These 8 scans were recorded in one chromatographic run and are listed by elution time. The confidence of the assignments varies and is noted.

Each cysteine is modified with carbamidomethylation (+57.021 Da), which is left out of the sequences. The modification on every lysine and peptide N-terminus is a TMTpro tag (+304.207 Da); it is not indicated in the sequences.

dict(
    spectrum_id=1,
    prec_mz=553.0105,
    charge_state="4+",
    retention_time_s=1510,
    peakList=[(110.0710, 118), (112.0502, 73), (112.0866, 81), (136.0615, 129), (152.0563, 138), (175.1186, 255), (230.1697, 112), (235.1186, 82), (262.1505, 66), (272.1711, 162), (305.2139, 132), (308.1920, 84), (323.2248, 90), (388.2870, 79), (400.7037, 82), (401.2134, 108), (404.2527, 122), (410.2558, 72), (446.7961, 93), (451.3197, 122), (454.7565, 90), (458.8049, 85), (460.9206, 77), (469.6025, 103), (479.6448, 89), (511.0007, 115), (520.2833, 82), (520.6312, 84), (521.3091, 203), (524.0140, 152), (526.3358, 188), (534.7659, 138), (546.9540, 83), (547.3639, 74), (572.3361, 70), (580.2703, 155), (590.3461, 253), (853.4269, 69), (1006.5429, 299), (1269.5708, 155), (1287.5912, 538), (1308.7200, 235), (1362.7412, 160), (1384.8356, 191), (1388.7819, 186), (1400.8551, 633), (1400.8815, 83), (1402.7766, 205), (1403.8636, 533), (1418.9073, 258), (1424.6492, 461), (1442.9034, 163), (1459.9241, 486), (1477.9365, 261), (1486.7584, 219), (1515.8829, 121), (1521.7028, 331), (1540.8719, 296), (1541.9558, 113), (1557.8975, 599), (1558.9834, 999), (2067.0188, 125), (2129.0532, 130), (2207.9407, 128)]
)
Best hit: T(+79.97)TTPHQETENERPER (confidence 55%) or TTT(+79.97)PHQETENERPER (confidence 25%) or TT(+79.97)TPHQETENERPER (confidence 15%)
Same sequence; the site is what is uncertain.
Peak annotations under the best match: y1 +R = 175.12; y3 +PE = 401.21; y6²⁺ +NER = 400.70; y9²⁺ +ETE = 580.27; y10 +Q = 1287.59; y11 +H = 1424.65; y12 +P = 1521.70; y10-H2O = 1269.57; b3-H3PO4 = 590.35; immonium H = 110.07; immonium R-NH3 = 112.09; intact tag = 305.21

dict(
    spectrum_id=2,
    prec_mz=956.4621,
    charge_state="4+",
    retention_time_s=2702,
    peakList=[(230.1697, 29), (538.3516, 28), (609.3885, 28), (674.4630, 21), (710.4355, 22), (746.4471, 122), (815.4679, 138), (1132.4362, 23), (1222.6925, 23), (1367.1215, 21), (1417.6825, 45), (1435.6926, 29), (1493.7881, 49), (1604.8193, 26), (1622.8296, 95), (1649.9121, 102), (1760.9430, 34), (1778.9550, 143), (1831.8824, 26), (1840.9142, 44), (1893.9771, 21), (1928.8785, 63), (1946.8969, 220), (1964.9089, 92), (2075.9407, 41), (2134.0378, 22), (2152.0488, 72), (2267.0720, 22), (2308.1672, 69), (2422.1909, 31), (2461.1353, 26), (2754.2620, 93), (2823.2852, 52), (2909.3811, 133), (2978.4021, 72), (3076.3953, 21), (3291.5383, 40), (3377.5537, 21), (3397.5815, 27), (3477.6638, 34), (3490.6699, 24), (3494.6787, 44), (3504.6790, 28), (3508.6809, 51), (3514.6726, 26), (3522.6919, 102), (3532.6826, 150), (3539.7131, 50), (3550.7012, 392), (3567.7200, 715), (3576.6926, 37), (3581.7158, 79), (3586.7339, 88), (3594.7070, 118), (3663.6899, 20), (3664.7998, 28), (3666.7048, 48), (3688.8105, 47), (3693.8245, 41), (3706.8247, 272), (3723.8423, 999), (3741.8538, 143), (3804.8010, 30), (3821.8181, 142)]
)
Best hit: GLRDS(+79.97)PSSSEDREEDEPSSRPVTSQTASK (confidence 75%) or GLRDSPS(+79.97)SSEDREEDEPSSRPVTSQTASK (confidence 5%) or GLRDSPSS(+79.97)SEDREEDEPSSRPVTSQTASK (confidence 5%)
Same sequence; the site is what is uncertain.
Peak annotations under the best match: y2 +SK = 538.35; y3 +A = 609.39; y4 +T = 710.44; y9 = 1222.69; y13 = 1649.91; y14 +E = 1778.96; y15 +D = 1893.98; y17 +EE = 2152.05; y18 +R = 2308.17; b4 = 746.45; y14-H2O = 1760.94; y17-H2O = 2134.04; b5-H3PO4 = 815.47; b11-H3PO4 = 1417.68; b14-H3PO4 = 1831.88; b15-H3PO4 = 1946.90; b16-H3PO4 = 2075.94

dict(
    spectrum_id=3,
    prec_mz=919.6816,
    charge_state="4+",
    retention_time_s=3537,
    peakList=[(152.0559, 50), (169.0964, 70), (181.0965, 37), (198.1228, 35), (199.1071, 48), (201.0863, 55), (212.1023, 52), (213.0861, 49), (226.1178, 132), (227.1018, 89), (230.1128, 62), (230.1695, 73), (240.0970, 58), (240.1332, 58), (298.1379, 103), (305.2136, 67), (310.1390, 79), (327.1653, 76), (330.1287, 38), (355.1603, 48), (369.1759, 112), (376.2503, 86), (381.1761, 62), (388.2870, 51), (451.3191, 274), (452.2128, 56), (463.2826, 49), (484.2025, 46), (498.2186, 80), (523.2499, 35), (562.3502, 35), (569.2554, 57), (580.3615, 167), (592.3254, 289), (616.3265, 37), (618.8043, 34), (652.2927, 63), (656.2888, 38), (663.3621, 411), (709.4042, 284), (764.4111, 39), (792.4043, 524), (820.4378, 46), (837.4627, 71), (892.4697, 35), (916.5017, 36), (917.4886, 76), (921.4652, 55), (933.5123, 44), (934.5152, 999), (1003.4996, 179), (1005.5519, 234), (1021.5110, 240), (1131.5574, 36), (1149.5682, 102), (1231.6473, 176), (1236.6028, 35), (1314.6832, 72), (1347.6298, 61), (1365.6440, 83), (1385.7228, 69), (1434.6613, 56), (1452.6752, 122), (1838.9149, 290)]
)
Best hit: ASEAEQTQSESPAAEEATAAT(+79.97)PEAPQEEK (confidence 98%)
Modified residues: phosphorylation on T21; Theoretical neutral mass: 3674.6970 Da; Precursor error: +0.1 ppm
Peak annotations: y1 +K = 451.32; y2 +E = 580.36; y3 +E = 709.40; y4 +Q = 837.46; y5 +P = 934.52; y6 +A = 1005.55; y8 +PE = 1231.65; y8²⁺ = 616.33; b1 +A = 376.25; b2 +S = 463.28; b3 +E = 592.33; b4 +A = 663.36; b5 +E = 792.40; b7 +QT = 1021.51; b8 +Q = 1149.57; b9 +S = 1236.60; b10 +E = 1365.64; b11 +S = 1452.68; y2-H2O = 562.35; y4-NH3 = 820.44; y5-H2O = 916.50; y5-NH3 = 917.49; y9-H3PO4 = 1314.68; y10-H3PO4 = 1385.72; b7-H2O = 1003.50; b8-H2O = 1131.56; b10-H2O = 1347.63; b11-H2O = 1434.66; a5 = 764.41; int PA = 169.10; int PQ-CO = 198.12; int PE-CO = 199.11; int EA = 201.09; int QT-H2O = 212.10; int PQ = 226.12; int PE = 227.10; int QT = 230.11; int PAA = 240.13; int PEA = 298.14; int SPAA = 327.17; int EAE = 330.13; int PQE = 355.16; int PAAE = 369.18; int PQEE = 484.20; int PAAEE = 498.22; int PEAPQ = 523.25; int PAAEEA = 569.26; int PEAPQE = 652.29; intact tag = 305.21

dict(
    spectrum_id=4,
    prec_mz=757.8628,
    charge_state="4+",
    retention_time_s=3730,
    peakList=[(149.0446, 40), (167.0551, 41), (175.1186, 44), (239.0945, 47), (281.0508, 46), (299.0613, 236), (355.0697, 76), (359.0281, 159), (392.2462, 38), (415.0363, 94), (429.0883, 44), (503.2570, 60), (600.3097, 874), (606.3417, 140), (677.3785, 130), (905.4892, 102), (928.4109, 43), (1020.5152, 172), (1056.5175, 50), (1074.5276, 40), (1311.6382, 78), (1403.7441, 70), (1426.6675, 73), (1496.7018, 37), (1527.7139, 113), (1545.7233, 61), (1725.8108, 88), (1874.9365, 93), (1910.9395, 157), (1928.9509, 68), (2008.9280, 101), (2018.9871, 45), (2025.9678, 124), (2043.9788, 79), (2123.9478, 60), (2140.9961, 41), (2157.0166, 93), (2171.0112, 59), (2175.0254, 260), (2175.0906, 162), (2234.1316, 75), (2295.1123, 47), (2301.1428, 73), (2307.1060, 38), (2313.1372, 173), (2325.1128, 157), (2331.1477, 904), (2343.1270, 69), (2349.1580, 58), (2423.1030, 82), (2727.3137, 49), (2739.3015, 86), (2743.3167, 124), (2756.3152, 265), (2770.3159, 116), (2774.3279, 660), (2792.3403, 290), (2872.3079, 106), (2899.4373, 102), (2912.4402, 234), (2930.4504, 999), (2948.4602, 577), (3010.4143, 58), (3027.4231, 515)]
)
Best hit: SVDALDDINRPGSTESGRSS(+79.97)PPSSGR (confidence 60%) or SVDALDDINRPGSTESGRS(+79.97)SPPSSGR (confidence 15%) or SVDALDDINRPGS(+79.97)TESGRSSPPSSGR (confidence 10%) or SVDALDDINRPGSTES(+79.97)GRSSPPSSGR (confidence 10%)
Same sequence; the site is what is uncertain.
Peak annotations under the best match: y1 +R = 175.12; y5 = 503.26; y6 +P = 600.31; y19 = 2008.93; y20 +D = 2123.95; y23 +ALD = 2423.10; b1 +S = 392.25; b3 +VD = 606.34; b4 +A = 677.38; b6 +LD = 905.49; b7 +D = 1020.52; b10 +INR = 1403.74; b15 = 1874.94; b17 +SG = 2018.99; b18 +R = 2175.09; y11-H3PO4 = 1056.52; y16-H3PO4 = 1527.71; y19-H3PO4 = 1910.94; y20-H3PO4 = 2025.97; y21-H3PO4 = 2141.00; y23-H3PO4 = 2325.11; b20-H3PO4 = 2331.15

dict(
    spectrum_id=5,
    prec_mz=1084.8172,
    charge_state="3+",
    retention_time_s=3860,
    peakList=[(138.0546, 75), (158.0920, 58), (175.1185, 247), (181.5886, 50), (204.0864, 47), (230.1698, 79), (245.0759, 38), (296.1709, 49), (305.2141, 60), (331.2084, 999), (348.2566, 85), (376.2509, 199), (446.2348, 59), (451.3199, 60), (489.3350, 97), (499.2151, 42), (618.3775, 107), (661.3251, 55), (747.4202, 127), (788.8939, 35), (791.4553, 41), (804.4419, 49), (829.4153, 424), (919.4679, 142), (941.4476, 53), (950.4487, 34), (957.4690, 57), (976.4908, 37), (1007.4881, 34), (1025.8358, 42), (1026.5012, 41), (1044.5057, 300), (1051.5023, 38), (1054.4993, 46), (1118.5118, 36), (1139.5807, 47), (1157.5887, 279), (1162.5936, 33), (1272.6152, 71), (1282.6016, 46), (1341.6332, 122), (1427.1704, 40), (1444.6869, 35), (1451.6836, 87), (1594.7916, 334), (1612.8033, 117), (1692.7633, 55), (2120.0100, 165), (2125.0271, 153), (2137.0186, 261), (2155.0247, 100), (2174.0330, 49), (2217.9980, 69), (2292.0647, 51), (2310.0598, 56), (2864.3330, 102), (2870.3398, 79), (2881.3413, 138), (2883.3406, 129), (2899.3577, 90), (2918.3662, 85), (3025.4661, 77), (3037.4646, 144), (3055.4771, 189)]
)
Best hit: ALEEGDGSVSGSS(+79.97)PRS(+79.97)DISQPASQDGVR (confidence 65%) or ALEEGDGSVS(+79.97)GSSPRS(+79.97)DISQPASQDGVR (confidence 10%) or ALEEGDGSVSGS(+79.97)SPRS(+79.97)DISQPASQDGVR (confidence 10%)
Same sequence; the site is what is uncertain.
Peak annotations under the best match: y1 +R = 175.12; y3 +GV = 331.21; y4 +D = 446.23; y6 +SQ = 661.33; y8 +PA = 829.42; y9 +Q = 957.47; y10 +S = 1044.51; y11 +I = 1157.59; y12 +D = 1272.62; y15 +PRS(+79.97) = 1692.76; b1 +A = 376.25; b2 +L = 489.34; b3 +E = 618.38; b4 +E = 747.42; b5 +G = 804.44; b6 +D = 919.47; b7 +G = 976.49; b9 +SV = 1162.59; y1-NH3 = 158.09; y10-H2O = 1026.50; y11-H2O = 1139.58; y13-H3PO4 = 1341.63; y15-H3PO4 = 1594.79; y22-H3PO4²⁺ = 1118.51; a1 = 348.26; int PASQD = 499.22; intact tag = 305.21

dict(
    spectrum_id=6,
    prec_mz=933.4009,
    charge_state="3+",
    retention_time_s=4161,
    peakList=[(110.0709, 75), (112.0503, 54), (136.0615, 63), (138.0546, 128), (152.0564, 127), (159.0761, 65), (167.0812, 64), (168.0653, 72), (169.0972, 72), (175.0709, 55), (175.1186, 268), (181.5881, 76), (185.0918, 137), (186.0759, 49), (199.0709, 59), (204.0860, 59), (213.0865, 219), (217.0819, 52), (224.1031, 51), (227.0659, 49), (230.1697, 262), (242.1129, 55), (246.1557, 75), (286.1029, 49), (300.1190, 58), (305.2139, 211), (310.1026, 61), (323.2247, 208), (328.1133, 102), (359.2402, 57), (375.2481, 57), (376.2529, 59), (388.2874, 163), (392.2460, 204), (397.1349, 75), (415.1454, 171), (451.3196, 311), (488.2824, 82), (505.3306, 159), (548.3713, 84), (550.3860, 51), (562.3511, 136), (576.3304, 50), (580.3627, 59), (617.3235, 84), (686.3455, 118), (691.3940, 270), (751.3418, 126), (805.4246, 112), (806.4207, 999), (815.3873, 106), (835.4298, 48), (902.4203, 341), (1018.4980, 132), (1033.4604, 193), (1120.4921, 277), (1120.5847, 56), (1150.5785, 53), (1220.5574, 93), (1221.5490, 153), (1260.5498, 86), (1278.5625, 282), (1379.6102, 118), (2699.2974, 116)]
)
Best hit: SLGEDPDSDTTGTSMSES(+79.97)EELAR (confidence 98%)
Modified residues: phosphorylation on S18; Theoretical neutral mass: 2797.1809 Da; Precursor error: -0.0 ppm
Peak annotations: y1 +R = 175.12; y2 +A = 246.16; y3 +L = 359.24; y4 +E = 488.28; y5 +E = 617.32; b1 +S = 392.25; b2 +L = 505.33; b3 +G = 562.35; b4 +E = 691.39; b5 +D = 806.42; b7 +PD = 1018.50; b9 +SD = 1220.56; y6-H3PO4 = 686.35; y7-H3PO4 = 815.39; y8-H3PO4 = 902.42; y9-H3PO4 = 1033.46; y10-H3PO4 = 1120.49; y11-H3PO4 = 1221.55; y12-H3PO4 = 1278.56; y13-H3PO4 = 1379.61; int TG = 159.08; int DP-CO = 185.09; int DT-H2O = 199.07; int DP = 213.09; int DT = 217.08; int PDS = 300.12; int DPD = 328.11; int DPDS = 415.15; intact tag = 305.21

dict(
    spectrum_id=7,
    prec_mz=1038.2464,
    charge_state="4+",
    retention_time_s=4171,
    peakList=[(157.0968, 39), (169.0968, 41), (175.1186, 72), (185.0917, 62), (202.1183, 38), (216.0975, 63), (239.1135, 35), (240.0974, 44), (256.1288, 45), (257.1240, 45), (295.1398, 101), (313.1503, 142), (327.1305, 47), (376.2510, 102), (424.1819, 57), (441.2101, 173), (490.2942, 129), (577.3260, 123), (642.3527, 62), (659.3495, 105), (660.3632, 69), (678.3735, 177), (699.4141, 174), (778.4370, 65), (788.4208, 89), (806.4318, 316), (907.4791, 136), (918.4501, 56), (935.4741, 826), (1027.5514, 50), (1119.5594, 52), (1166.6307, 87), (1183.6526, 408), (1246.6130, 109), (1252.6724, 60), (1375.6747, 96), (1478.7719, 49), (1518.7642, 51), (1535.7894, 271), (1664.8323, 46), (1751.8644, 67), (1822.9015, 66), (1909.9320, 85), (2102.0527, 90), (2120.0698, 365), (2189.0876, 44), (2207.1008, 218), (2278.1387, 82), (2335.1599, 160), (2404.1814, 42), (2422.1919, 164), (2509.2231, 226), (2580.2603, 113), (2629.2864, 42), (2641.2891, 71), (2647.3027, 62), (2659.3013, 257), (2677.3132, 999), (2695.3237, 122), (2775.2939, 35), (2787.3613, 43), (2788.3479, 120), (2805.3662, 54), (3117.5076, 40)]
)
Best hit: ANSTQEPSQQPASSGASPLSASEGPES(+79.97)PGSSRPSVAGLR (confidence 99%)
Modified residues: phosphorylation on S27; Theoretical neutral mass: 4148.9572 Da; Precursor error: -0.2 ppm
Peak annotations: y1 +R = 175.12; y7 = 699.41; y12 = 1183.65; y29 = 2775.29; b1 +A = 376.25; b2 +N = 490.29; b3 +S = 577.33; b4 +T = 678.37; b5 +Q = 806.43; b6 +E = 935.47; b8 +PS = 1119.56; b10 +QQ = 1375.67; y12-NH3 = 1166.63; y13-H3PO4 = 1252.67; y15-H3PO4 = 1478.77; y16-H3PO4 = 1535.79; y17-H3PO4 = 1664.83; y18-H3PO4 = 1751.86; y19-H3PO4 = 1822.90; y20-H3PO4 = 1909.93; y22-H3PO4 = 2120.07; y23-H3PO4 = 2207.10; y24-H3PO4 = 2278.14; y25-H3PO4 = 2335.16; y26-H3PO4 = 2422.19; y27-H3PO4 = 2509.22; y28-H3PO4 = 2580.26; y29-H3PO4 = 2677.31; y30-H3PO4 = 2805.37; y33-H3PO4 = 3117.51; b4-H2O = 660.36; b5-H2O = 788.42; b6-NH3 = 918.45; a5 = 778.44; a6 = 907.48; int PS-CO = 157.10; int PA = 169.10; int PS = 185.09; int SQ = 216.10; int PAS = 256.13; int QQ = 257.12; int PSQ-H2O = 295.14; int PSQ = 313.15; int PSQQ = 441.21

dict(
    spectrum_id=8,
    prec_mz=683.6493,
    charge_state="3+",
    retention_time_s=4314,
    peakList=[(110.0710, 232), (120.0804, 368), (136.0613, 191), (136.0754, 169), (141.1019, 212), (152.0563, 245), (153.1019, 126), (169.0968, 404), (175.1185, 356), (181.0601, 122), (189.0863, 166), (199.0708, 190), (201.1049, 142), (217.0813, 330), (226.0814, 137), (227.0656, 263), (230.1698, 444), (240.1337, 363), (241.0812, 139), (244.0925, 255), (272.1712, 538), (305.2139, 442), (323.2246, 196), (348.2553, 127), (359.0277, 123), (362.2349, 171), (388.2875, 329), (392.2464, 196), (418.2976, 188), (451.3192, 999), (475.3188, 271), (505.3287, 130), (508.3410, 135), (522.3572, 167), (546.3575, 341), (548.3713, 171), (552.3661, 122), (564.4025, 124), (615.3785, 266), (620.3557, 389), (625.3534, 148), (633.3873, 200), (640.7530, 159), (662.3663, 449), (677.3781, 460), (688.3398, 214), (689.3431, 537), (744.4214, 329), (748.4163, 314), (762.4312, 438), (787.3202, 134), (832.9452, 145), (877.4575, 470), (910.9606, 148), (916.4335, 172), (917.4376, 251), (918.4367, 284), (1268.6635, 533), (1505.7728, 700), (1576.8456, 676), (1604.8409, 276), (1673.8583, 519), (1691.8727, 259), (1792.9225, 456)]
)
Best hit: GIASEEGSPMPSYS(+79.97)PR (confidence 75%) or GIASEEGSPMPS(+79.97)YSPR (confidence 15%) or GIASEEGS(+79.97)PMPSYSPR (confidence 5%)
Same sequence; the site is what is uncertain.
Peak annotations under the best match: y1 +R = 175.12; y2 +P = 272.17; b1 +G = 362.23; b2 +I = 475.32; b3 +A = 546.36; b4 +S = 633.39; b5 +E = 762.43; y6-H3PO4 = 688.34; y8-H3PO4 = 916.43; b4-H2O = 615.38; b5-H2O = 744.42; immonium Y = 136.08; intact tag = 305.21

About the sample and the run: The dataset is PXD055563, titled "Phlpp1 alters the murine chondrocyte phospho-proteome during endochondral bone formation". The sample derives from Mus musculus. Recorded for this sample: material: chondrocytes; extract: phosphopeptide enriched (Fe-NTA); fraction: 12. Cleaved with trypsin. Instrument | Orbitrap Fusion Lumos.